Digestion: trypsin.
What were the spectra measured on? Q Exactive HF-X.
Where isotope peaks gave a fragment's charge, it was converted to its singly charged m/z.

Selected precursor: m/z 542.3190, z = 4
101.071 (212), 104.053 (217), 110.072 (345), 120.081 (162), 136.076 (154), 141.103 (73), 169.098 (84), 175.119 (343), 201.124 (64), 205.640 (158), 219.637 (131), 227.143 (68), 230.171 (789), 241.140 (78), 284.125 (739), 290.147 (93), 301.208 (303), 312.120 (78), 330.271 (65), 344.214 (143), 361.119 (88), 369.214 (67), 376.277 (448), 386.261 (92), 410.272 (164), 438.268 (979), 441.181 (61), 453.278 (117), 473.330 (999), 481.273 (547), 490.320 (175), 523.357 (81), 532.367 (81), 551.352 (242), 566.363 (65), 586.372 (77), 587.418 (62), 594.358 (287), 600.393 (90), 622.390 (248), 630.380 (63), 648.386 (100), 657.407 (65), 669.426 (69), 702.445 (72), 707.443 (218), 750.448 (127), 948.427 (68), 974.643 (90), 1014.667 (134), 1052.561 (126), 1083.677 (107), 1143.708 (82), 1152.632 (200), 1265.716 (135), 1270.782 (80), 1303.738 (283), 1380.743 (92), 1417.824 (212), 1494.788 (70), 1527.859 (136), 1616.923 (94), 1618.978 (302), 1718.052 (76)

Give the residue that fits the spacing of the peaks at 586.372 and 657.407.
The gap amounts to 71.035; the matching residue is alanine (A) at residue mass 71.037.

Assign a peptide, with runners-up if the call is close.
[TMT6plex]-AHIAQLC[Carbamidomethyl]EK[TMT6plex]AGLLQR, 99%

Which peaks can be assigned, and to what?
- 175.119: y1
- 586.372: y5
- 657.407: y6
- 1014.667: y7
- 1143.708: y8
- 1303.738: y9
- 301.208: b1
- 438.268: b2
- 219.637: b2++
- 551.352: b3
- 622.390: b4
- 750.448: b5
- 1527.859: y11-NH3
- 410.272: a2
- 523.357: a3
- 101.071: imm Q
- 110.072: imm H
- 230.171: intact tag

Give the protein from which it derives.
Clathrin heavy chain 1 (CLTC, Q00610), residues 611 to 625.

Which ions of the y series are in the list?
y1, y5, y6, y7, y8 and y9.